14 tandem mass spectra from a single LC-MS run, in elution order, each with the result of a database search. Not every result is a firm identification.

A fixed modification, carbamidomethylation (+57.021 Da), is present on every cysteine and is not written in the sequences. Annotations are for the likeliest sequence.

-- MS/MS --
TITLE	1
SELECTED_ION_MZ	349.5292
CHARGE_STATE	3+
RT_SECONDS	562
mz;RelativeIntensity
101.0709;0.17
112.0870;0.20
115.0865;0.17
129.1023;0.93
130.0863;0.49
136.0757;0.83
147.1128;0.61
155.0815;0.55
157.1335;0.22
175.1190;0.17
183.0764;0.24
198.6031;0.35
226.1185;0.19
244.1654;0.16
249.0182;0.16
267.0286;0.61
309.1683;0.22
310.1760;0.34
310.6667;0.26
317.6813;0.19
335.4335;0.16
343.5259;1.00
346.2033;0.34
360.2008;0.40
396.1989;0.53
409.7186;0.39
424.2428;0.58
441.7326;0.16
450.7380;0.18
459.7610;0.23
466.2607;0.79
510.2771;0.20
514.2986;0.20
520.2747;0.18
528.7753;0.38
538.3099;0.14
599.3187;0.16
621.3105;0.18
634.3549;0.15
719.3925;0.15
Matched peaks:
  343.5259 parent-H2O+++
  129.1023 y1-H2O
  136.0757 Y immonium
  147.1128 y1
  424.2428 y7++
  396.1989 b4-NH3
  130.0863 y1-NH3
  360.2008 b7-H2O++
  198.6031 b4-NH3++
  310.1760 y2
  310.6667 b6-H2O++
  183.0764 b2-NH3
  459.7610 y8++
  309.1683 y5-NH3++
  510.2771 b5
  112.0870 R-NH3 immonium
  317.6813 y5++
  226.1185 internal-PQ
  520.2747 y4-NH3
  621.3105 b6-NH3
  450.7380 b8++
  101.0709 a1
  441.7326 b8-H2O++
  634.3549 y5
  719.3925 b7-H2O
First choice: QAGRPQVYK
P(correct): 0.99

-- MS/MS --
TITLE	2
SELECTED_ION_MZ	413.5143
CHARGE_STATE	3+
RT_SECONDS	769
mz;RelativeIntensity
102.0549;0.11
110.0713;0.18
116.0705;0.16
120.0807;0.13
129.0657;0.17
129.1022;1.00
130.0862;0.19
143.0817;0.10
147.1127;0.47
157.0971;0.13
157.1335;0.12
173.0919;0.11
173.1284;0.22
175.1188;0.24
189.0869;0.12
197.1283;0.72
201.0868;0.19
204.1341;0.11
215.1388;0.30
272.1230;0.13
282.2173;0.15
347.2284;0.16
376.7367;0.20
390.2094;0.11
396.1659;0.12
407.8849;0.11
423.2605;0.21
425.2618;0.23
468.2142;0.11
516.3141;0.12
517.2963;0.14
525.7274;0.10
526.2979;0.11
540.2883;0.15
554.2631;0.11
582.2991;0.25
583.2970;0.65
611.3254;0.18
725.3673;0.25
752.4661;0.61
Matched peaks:
  129.1022 y1-H2O
  147.1127 y1
  130.0862 y1-NH3
  189.0869 b2
  102.0549 E immonium
  468.2142 y7++
  525.7274 y8++
First choice: STDSDWDREK
P(correct): 0.75

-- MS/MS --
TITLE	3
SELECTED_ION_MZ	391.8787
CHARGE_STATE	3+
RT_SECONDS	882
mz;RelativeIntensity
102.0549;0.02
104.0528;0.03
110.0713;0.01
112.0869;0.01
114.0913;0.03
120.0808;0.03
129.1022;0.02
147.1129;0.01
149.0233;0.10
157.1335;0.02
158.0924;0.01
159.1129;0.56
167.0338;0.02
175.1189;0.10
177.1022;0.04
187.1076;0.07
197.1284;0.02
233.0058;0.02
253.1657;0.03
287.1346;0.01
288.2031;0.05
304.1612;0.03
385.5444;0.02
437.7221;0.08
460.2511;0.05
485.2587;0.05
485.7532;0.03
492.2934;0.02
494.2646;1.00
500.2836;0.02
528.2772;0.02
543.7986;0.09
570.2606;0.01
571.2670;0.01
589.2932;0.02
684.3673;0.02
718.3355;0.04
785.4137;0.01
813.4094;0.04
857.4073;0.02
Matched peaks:
  494.2646 y8++
  159.1129 a2
  175.1189 y1
  543.7986 y9++
  437.7221 y7++
  187.1076 b2
  485.2587 y8-H2O++
  460.2511 y4
  718.3355 y6
  485.7532 y8-NH3++
  304.1612 y2
  102.0549 E immonium
  528.2772 internal-IREE
  857.4073 y7-NH3
  589.2932 y5
  112.0869 R-NH3 immonium
  158.0924 y1-NH3
  287.1346 y2-NH3
First choice: SVIREEGVER
P(correct): 0.99

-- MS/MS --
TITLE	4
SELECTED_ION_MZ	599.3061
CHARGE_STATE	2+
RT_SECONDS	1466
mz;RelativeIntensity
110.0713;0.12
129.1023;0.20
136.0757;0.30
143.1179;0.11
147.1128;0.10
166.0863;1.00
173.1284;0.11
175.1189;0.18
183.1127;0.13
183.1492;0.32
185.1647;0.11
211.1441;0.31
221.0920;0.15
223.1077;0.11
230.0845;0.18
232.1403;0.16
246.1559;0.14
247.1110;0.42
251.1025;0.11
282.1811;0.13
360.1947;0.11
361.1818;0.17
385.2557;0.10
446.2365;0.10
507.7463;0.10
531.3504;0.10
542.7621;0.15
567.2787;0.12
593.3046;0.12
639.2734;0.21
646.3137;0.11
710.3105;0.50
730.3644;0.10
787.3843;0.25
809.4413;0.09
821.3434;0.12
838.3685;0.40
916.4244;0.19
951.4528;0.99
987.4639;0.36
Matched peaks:
  987.4639 y9
  183.1492 a2
  211.1441 b2
  787.3843 y7
  916.4244 y8
  175.1189 y1
  246.1559 y2
  282.1811 b3
  110.0713 H immonium
  593.3046 y5
  730.3644 y6
  446.2365 y4
First choice: (+26.02)-LAAEGHFAEAR
P(correct): 0.40

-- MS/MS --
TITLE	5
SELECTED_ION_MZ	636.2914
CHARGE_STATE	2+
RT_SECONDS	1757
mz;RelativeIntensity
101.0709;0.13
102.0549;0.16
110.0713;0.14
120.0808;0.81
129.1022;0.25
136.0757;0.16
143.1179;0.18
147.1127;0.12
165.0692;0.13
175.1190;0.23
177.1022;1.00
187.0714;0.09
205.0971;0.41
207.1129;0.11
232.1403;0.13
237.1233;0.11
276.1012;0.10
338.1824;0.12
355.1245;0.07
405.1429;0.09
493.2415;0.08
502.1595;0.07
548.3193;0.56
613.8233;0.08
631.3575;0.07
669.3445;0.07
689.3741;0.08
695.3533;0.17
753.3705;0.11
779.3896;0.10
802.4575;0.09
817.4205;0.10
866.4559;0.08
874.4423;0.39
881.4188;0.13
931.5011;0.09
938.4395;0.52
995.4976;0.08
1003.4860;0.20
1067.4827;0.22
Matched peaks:
  177.1022 a2
  120.0808 F immonium
  548.3193 y4
  938.4395 y8
  205.0971 b2
  874.4423 y8-CH4SO
  175.1190 y1
  1067.4827 y9
  1003.4860 y9-CH4SO
  695.3533 y5
  136.0757 Y immonium
  102.0549 E immonium
  881.4188 y7
  338.1824 y2
  817.4205 y7-CH4SO
  187.0714 internal-EG
  631.3575 y5-CH4SO
First choice: GFEGGQ(+0.98)M(+15.99)PLYR
P(correct): 0.95

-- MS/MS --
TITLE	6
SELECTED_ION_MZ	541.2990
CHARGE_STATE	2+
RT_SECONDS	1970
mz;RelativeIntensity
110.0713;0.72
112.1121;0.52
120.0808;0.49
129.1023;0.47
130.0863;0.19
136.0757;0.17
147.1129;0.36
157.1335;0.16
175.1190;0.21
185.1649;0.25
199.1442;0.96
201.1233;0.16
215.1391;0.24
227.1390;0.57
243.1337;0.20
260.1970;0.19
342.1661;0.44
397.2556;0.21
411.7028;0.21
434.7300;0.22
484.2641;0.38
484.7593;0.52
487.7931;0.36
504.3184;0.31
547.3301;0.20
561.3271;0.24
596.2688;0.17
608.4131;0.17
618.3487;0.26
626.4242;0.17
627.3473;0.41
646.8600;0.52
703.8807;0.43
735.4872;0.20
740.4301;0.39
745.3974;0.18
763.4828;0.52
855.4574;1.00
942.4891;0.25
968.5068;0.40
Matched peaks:
  855.4574 y7
  199.1442 a2
  110.0713 H immonium
  227.1390 b2
  112.1121 a1
  129.1023 y1-H2O
  342.1661 b3
  627.3473 y5
  740.4301 y6
  147.1129 y1
  942.4891 y8
  215.1391 internal-LT
  397.2556 y3
  411.7028 b7++
  260.1970 y2
  130.0863 y1-NH3
First choice: (+26.02)-ISDLTEHLK
P(correct): 0.25

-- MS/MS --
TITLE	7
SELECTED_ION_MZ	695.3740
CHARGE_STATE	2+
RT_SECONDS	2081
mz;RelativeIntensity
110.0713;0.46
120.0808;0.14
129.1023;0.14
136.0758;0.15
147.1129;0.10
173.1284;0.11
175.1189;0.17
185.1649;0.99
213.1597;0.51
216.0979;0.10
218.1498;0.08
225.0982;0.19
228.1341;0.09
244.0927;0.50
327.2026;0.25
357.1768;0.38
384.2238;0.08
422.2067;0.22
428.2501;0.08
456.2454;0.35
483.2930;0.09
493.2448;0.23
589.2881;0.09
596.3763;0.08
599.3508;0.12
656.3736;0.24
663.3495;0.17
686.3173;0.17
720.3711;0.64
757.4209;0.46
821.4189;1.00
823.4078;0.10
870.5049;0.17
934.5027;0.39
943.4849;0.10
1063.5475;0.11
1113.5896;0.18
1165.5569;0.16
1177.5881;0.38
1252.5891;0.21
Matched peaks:
  821.4189 y9
  185.1649 a2
  720.3711 y8
  213.1597 b2
  244.0927 internal-NQ(+0.98)
  757.4209 y9-CH4SO
  934.5027 y10
  1177.5881 y12
  357.1768 internal-INQ(+0.98)
  456.2454 b4
  327.2026 b3
  656.3736 y8-CH4SO
  493.2448 y5
  422.2067 y4
  1113.5896 y12-CH4SO
  663.3495 y7
  870.5049 y10-CH4SO
  129.1023 y1-H2O
  599.3508 y7-CH4SO
  1063.5475 y11
  216.0979 internal-TGG
  147.1129 y1
  228.1341 internal-IN
  218.1498 y2
  428.2501 a4
First choice: VINQ(+0.98)LTGGLAGM(+15.99)AK
P(correct): 0.99

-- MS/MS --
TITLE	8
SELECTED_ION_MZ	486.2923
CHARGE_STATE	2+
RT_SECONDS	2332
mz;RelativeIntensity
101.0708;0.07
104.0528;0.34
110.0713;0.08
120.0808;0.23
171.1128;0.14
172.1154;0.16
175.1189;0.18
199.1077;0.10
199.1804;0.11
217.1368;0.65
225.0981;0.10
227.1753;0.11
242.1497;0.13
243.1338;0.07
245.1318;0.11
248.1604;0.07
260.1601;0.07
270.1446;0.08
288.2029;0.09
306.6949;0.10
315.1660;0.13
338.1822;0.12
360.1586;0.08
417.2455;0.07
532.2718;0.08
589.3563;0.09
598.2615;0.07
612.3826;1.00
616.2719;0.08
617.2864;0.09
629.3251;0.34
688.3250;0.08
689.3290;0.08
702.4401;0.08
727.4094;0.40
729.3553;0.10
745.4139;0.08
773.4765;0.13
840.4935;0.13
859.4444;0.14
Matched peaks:
  171.1128 a2
  242.1497 a3
  773.4765 y7
  199.1077 b2
  589.3563 y5
  270.1446 b3
  702.4401 y6
  248.1604 y2
First choice: (+26.02)-TAAILLDTK
P(correct): 0.35

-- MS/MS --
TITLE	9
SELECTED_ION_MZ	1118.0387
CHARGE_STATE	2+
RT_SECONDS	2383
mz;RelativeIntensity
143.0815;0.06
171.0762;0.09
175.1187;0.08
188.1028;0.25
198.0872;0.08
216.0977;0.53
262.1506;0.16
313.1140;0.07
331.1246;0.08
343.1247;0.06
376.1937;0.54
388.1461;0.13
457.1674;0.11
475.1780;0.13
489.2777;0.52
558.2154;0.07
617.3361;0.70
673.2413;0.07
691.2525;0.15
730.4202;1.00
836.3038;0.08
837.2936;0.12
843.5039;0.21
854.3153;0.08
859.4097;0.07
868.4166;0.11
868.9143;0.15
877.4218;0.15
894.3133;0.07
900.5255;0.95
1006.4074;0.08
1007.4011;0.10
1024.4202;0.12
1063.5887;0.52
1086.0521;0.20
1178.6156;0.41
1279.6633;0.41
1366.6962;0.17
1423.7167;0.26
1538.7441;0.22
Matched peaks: no assignments
First choice: unidentified

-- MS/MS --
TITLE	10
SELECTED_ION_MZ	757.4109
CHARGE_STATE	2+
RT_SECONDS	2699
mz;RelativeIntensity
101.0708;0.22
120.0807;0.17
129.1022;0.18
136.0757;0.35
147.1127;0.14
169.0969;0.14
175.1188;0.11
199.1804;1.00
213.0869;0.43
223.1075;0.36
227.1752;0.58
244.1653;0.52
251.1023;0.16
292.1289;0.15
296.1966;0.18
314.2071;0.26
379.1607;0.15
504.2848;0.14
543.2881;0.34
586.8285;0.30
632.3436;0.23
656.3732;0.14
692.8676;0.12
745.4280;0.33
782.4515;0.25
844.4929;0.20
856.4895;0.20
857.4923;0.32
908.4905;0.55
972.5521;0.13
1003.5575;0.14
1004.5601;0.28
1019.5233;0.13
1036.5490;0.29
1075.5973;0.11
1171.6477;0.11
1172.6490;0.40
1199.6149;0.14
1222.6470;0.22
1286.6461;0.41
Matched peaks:
  199.1804 a2
  227.1752 b2
  908.4905 y7
  244.1653 y2
  1286.6461 y10
  223.1075 internal-SY-CO
  136.0757 Y immonium
  745.4280 y6
  1036.5490 y8
  314.2071 b3
  632.3436 y5
  101.0708 Q immonium
  1222.6470 y10-CH4SO
  844.4929 y7-CH4SO
  296.1966 b3-H2O
  129.1022 y1-H2O
  251.1023 internal-SY
  292.1289 internal-YQ
  379.1607 internal-SYQ
  147.1127 y1
  1199.6149 y9
  504.2848 y4
  1019.5233 y8-NH3
  972.5521 y8-CH4SO
First choice: LLSYQYLQM(+15.99)LPK at M+1
P(correct): 0.99

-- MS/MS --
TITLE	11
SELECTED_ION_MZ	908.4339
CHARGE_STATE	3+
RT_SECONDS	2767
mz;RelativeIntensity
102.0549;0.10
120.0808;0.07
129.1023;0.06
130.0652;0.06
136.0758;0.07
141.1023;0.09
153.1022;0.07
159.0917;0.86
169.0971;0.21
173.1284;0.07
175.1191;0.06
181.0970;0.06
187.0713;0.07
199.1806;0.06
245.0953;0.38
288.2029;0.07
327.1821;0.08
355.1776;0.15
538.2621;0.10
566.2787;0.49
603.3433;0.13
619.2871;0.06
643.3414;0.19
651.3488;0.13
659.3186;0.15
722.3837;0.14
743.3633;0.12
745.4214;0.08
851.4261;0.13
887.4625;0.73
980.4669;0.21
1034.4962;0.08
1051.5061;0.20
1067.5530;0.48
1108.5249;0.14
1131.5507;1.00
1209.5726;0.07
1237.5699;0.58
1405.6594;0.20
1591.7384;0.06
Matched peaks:
  1131.5507 y9
  159.0917 W immonium
  887.4625 y7
  1237.5699 b12
  566.2787 y9++
  1067.5530 y9-CH4SO
  245.0953 internal-PM(+15.99)
  980.4669 b9
  169.0971 internal-PA
  1405.6594 b14
  1051.5061 b10
  643.3414 y5
  355.1776 internal-PAW
  659.3186 y10++
  722.3837 b7
  1108.5249 b11
  851.4261 b8
  651.3488 b6
  743.3633 y12++
  538.2621 b5
  102.0549 E immonium
  141.1023 internal-PA-CO
  1034.4962 y8
  187.0713 internal-GE
  120.0808 F immonium
  288.2029 y2
  1209.5726 a12
  1591.7384 b15
  175.1191 y1
  619.2871 b12++
First choice: TAVHELAEEAGEPAWPM(+15.99)PFPEELR at M+1
P(correct): 0.99

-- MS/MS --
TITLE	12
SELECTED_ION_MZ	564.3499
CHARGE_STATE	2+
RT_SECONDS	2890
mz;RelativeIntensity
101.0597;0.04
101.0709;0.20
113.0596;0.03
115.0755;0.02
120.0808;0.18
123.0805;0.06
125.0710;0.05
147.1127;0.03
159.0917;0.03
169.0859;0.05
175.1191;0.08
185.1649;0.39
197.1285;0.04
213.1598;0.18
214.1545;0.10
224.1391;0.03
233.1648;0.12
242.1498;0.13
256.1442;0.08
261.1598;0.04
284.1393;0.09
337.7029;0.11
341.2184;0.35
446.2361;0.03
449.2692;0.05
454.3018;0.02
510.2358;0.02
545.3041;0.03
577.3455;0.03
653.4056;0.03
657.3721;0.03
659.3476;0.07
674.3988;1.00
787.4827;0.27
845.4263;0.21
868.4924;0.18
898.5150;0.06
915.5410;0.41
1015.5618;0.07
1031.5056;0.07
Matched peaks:
  674.3988 y6
  915.5410 y8
  185.1649 a2
  341.2184 b3
  787.4827 y7
  101.0709 Q immonium
  120.0808 F immonium
  213.1598 b2
  242.1498 internal-IQ
  233.1648 internal-FL-CO
  337.7029 y6++
  214.1545 internal-IQ-CO
  175.1191 y1
  898.5150 y8-NH3
  261.1598 internal-FL
  577.3455 y5
  657.3721 y6-NH3
  454.3018 b4
First choice: VIQLPAFLAR
P(correct): 0.99

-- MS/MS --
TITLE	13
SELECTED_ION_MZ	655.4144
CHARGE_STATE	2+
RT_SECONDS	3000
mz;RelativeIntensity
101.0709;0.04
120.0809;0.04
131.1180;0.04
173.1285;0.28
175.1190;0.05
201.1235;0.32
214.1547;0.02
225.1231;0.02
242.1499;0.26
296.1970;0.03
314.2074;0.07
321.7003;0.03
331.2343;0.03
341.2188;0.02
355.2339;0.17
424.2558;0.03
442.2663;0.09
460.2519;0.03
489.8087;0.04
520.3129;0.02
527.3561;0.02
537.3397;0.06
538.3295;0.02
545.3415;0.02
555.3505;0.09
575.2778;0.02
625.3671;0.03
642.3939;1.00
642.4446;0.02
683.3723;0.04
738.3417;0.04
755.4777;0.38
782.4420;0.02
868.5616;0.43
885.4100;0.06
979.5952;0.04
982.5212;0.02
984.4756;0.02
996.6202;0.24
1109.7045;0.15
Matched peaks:
  642.3939 y6
  868.5616 y8
  755.4777 y7
  201.1235 b2
  173.1285 a2
  242.1499 internal-LQ
  996.6202 y9
  355.2339 internal-LQL
  1109.7045 y10
  555.3505 b5
  442.2663 b4
  314.2074 b3
  537.3397 b5-H2O
  175.1190 y1
  489.8087 y9-H2O++
  979.5952 y9-NH3
  101.0709 Q immonium
  424.2558 b4-H2O
  296.1970 b3-H2O
  321.7003 y6++
  625.3671 y6-NH3
  214.1547 internal-LQ-CO
  341.2188 internal-VLQ
  527.3561 a5
  545.3415 y5
  538.3295 b5-NH3
First choice: TVLQLIPSGILR
P(correct): 0.75

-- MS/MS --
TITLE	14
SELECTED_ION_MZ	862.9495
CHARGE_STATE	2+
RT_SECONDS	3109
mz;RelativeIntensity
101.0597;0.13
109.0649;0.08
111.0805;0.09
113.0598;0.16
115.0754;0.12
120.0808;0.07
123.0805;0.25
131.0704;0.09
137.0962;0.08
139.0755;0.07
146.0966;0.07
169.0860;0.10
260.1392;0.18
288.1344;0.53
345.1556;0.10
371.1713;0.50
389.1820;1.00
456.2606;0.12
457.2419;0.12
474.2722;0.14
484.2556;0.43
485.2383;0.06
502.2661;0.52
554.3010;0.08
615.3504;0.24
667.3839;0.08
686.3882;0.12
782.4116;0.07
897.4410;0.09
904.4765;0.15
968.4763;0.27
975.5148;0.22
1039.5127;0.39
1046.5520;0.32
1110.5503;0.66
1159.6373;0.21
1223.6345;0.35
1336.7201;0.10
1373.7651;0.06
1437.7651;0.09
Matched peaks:
  389.1820 b3
  1110.5503 y10
  288.1344 b2
  502.2661 b4
  371.1713 b3-H2O
  484.2556 b4-H2O
  1039.5127 y9
  1223.6345 y11
  1046.5520 y10-CH4SO
  968.4763 y8
  615.3504 b5
  975.5148 y9-CH4SO
  1159.6373 y11-CH4SO
  260.1392 a2
  904.4765 y8-CH4SO
  474.2722 a4
  686.3882 b6
  1336.7201 y12
  897.4410 y7
  1437.7651 y13
  554.3010 y4
  667.3839 y5
  782.4116 y6
  120.0808 F immonium
  146.0966 a1
  485.2383 b4-NH3
  1373.7651 y13-CH4SO
First choice: (+26.02)-FNTLLAAADDLM(+15.99)LFK
P(correct): 0.90

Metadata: Peptides were produced with trypsin as the protease. Instrument: Orbitrap Exploris 480 (fragmentation by HCD).